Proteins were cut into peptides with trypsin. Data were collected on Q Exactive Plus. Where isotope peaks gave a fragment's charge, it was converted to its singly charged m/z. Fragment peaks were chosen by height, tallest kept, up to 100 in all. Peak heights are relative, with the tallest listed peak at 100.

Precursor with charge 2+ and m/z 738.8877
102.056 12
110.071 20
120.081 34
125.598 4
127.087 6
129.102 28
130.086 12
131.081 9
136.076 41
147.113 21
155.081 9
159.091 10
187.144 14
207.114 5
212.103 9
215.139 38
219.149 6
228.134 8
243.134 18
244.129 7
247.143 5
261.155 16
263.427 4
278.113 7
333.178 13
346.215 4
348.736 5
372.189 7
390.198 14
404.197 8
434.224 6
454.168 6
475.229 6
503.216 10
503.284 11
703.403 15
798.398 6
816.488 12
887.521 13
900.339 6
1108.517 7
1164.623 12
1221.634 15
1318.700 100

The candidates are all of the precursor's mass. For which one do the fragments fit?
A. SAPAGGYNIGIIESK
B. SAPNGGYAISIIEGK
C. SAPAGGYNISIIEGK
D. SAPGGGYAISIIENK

D, that is, SAPGGGYAISIIENK. Counting the matched b and y ions gives 3 for A, 4 for B, 4 for C and 10 for D.

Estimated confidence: 0.99
Peak identities:
102.056,immonium E
127.087,int. PG-CO
129.102,y1-H2O
130.086,y1-NH3
131.081,a2
136.076,immonium Y
147.113,y1
155.081,int. PG
212.103,int. PGG
215.139,int. IE-CO
228.134,a3
243.134,int. IE
244.129,y2-NH3
261.155,y2
278.113,int. GGY
372.189,y3-H2O
390.198,y3
503.284,y4
703.403,y6
816.488,y7
887.521,y8
1164.623,y11
1221.634,y12
1318.700,y13